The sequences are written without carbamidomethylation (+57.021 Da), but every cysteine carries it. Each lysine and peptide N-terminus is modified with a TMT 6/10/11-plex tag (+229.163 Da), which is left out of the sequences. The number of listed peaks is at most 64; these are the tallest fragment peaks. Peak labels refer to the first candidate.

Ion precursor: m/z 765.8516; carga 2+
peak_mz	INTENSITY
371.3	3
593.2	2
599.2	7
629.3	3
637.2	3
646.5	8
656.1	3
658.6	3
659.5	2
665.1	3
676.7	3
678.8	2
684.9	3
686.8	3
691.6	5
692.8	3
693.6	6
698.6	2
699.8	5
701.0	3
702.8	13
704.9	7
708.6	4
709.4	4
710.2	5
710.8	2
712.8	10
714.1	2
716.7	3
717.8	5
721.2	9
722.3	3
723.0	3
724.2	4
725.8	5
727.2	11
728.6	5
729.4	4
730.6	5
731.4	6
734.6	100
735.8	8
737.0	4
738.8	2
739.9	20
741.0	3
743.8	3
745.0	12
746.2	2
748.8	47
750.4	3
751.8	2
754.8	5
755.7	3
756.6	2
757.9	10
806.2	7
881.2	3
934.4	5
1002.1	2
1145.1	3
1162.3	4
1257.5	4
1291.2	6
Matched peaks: -
Best match: no peptide assigned
Precursor neutral mass: 1529.689 Da

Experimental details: The sample was obtained from Homo sapiens. Protease for the digest: trypsin. Fragmentation was carried out by CID, with Orbitrap Fusion as the instrument. Fragments were measured at unit resolution, so match them within 0.5 m/z.